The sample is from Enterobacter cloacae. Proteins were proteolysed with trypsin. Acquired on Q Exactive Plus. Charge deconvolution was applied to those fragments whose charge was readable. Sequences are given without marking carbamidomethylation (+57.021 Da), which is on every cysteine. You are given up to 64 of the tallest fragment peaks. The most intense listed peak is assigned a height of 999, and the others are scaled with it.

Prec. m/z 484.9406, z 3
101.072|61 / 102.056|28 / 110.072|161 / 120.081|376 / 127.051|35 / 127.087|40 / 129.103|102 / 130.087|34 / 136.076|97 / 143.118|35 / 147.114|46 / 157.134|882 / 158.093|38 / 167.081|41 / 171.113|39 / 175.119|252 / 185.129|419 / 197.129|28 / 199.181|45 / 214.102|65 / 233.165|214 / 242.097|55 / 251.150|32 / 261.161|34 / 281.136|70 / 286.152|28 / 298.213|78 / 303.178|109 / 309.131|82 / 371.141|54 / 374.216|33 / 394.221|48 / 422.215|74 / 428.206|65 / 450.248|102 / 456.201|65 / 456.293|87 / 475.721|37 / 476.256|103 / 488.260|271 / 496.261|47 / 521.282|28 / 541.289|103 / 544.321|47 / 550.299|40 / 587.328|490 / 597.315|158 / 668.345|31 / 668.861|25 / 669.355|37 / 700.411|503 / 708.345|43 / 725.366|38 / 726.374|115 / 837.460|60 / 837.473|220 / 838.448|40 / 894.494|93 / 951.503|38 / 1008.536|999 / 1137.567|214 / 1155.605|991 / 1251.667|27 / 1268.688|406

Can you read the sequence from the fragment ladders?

With m/z 484.9406 and charge 3+, the precursor has a neutral mass of 1451.800 Da.

The y ladder begins at 19.018 (water plus a proton) and is read from the C-terminus:
y1 175.119: +156.101 = R
y2 303.178: +128.059 = Q
y3 374.216: +71.038 = A
y4 488.260: +114.044 = N
y5 587.328: +99.068 = V
y6 700.411: +113.083 = L/I
y7 837.473: +137.062 = H
y8 894.494: +57.021 = G
y? 1008.536: +114.042 = maybe N, or G + G
y? 1155.605: +147.069 = F
y? 1268.688: +113.083 = L/I
Mass difference, last y ion to MH+: 184.12 = a gap (could be A + L/I, in either order)

The b series goes from the N-terminus, and its starting value is a proton (1.007):
b2 185.129: +184.122 = a gap (could be A + L/I, in either order)
b3 298.213: +113.084 = L/I

From these steps alone: <184.122>LF<114.042>GHLVNAQR. Any L could be I.

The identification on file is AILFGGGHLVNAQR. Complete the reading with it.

184.122 = AI (calculated 184.121)
114.042 = GG (calculated 114.043)
Calculated mass 1451.800 Da; observed 1451.800 Da.

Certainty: secure, 99%
Marked peaks:
mz,ion
101.072,imm Q
110.072,imm H
120.081,imm F
157.134,a2
158.093,y1-NH3
175.119,y1
185.129,b2
233.165,int LF-CO
251.150,int HL
261.161,int LF
286.152,y2-NH3
298.213,b3
303.178,y2
309.131,int GGGH
374.216,y3
476.256,y9 2+
488.260,y4
496.261,y10-NH3 2+
587.328,y5
700.411,y6
837.473,y7
894.494,y8
1008.536,y10
1155.605,y11
1251.667,y12-NH3
1268.688,y12